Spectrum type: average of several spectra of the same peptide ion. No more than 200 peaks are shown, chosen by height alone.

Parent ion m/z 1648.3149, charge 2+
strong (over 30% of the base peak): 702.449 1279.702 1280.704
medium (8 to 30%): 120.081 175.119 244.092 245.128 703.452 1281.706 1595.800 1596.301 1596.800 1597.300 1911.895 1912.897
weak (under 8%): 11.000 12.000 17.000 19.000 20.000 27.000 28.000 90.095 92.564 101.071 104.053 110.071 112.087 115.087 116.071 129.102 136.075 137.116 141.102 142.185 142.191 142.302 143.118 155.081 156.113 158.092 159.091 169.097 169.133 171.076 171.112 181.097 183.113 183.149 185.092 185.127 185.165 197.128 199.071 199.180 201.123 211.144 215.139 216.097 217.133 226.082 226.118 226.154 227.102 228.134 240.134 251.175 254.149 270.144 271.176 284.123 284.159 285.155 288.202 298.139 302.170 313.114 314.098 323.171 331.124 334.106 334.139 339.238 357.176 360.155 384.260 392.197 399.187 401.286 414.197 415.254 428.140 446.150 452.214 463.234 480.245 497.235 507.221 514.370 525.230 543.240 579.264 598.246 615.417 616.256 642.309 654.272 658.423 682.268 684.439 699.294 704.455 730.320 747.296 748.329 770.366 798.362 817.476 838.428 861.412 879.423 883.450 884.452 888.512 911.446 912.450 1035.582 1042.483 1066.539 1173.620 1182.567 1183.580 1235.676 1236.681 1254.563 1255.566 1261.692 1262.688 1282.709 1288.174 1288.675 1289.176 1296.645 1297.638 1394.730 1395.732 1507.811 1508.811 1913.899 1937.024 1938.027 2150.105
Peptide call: GINESDMVLM(cam)PDASTAVIDPFFADSTLIIR, 90%
Modified residues: carbamidomethylation on M10
Molecular formula: C145H231N35O48S2
Monoisotopic mass: 3294.6152 Da
Bond coverage: 18 of 29
Order taken from the database: G1-I2, S5-D6, V8-D12, A13-V17, P20-F21
Peak identities:
- M immonium, 104.053
- R-NH3 immonium, 112.087
- F immonium, 120.081
- a2, 143.118
- y1-NH3, 158.092
- b2, 171.112
- y1, 175.119
- internal TL-H2O, 197.128
- internal TL, 215.139
- internal NE-CO, 216.097
- internal PF-CO, 217.133
- internal NE-H2O, 226.082
- internal IN, 228.134
- internal NE, 244.092
- internal PF, 245.128
- y2-NH3, 271.176
- internal PDA, 284.123
- internal STL-H2O, 284.159
- b3, 285.155
- y2, 288.202
- internal STL, 302.170
- internal NES-H2O, 313.114
- internal NES, 331.124
- internal SDM, 334.106
- internal FAD, 334.139
- internal INE, 357.176
- internal DPF, 360.155
- y3-NH3, 384.260
- internal PFF, 392.197
- y3, 401.286
- b4, 414.197
- internal STLI, 415.254
- internal NESD, 446.150
- internal PFFA, 463.234
- internal DPFF, 507.221
- y4, 514.370
- internal PDASTA, 543.240
- b6-H2O, 598.246
- y5, 615.417
- b6, 616.256
- y6-H2O, 684.439
- y6, 702.449
- y6 13C, 703.452
- y6 13C2, 704.455
- b7, 747.296
- y7, 817.476
- y8, 888.512
- y9, 1035.582
- y20-NH3 2+, 1066.539
- y11-H2O, 1261.692
- y11-H2O 13C, 1262.688
- y11, 1279.702
- y11 13C, 1280.704
- y11 13C2, 1281.706
- y11 13C3, 1282.709
- y12, 1394.730
- y12 13C, 1395.732
- y13, 1507.811
- y13 13C, 1508.811
- y18, 1937.024
- y18 13C, 1938.027

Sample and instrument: Sample organism: Escherichia coli. Which fragmentation method? HCD.